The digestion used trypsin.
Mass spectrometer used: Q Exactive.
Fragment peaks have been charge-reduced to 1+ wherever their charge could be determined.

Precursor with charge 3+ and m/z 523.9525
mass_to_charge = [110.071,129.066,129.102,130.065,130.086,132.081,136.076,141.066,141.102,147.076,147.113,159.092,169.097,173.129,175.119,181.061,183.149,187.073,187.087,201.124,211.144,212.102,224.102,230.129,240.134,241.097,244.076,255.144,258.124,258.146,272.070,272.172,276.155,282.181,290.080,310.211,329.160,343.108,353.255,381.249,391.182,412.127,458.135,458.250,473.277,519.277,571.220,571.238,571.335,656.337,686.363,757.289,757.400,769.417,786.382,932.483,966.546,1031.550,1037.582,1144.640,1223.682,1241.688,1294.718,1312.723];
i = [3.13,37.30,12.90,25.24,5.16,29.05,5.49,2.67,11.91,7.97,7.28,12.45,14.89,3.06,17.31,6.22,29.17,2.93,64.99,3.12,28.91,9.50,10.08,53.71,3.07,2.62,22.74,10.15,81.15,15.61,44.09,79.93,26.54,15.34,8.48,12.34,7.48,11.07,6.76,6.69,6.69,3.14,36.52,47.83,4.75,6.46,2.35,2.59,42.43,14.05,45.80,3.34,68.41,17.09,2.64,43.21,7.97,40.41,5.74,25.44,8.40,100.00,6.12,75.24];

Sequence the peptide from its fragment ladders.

The precursor at m/z 523.9525, charge 3+, has a neutral mass of 1568.836 Da.

In the y series, reading runs from the C-terminus and begins at water plus a proton (19.018):
y1 147.113: +128.095 = K
y2 276.155: +129.042 = E
y3 391.182: +115.027 = D
y4 519.277: +128.095 = K
y5 656.337: +137.060 = H
y6 769.417: +113.080 = L/I
y7 932.483: +163.066 = Y
y8 1031.550: +99.067 = V
y9 1144.640: +113.090 = L/I
y10 1241.688: +97.048 = P
y11 1312.723: +71.035 = A
From: last y ion; to: whole peptide (MH+); difference: 257.12 = possibly A + W, or E + K, or E + Q

b ions: N-terminus first, starting mass one proton (1.007):
b2 258.124: +257.117 = possibly A + W, or E + Q
b3 329.160: +71.036 = A

Reading, N- to C-terminus: <gap 257.117>APLVYLHKDEK (unresolved stretches are given as masses). L stands for leucine or isoleucine, which have the same mass.

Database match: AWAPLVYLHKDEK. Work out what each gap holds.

- AW: calculated 257.116, observed 257.117
The whole peptide comes to 1568.835 Da, against 1568.836 measured.

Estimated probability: 99%
Ions assigned: 110.071 (imm H), 129.102 (y1-H2O), 130.086 (y1-NH3), 136.076 (imm Y), 141.102 (internal-AP-CO), 147.113 (y1), 159.092 (imm W), 169.097 (internal-AP), 183.149 (internal-PL-CO), 187.087 (y3-H2O^2), 211.144 (internal-PL), 230.129 (a2), 258.124 (b2), 258.146 (y2-H2O), 276.155 (y2), 282.181 (internal-APL), 310.211 (internal-PLV), 329.160 (b3), 381.249 (internal-APLV), 391.182 (y3), 473.277 (internal-PLVY), 519.277 (y4), 656.337 (y5), 769.417 (y6), 932.483 (y7), 1031.550 (y8), 1144.640 (y9), 1223.682 (y10-H2O), 1241.688 (y10), 1312.723 (y11)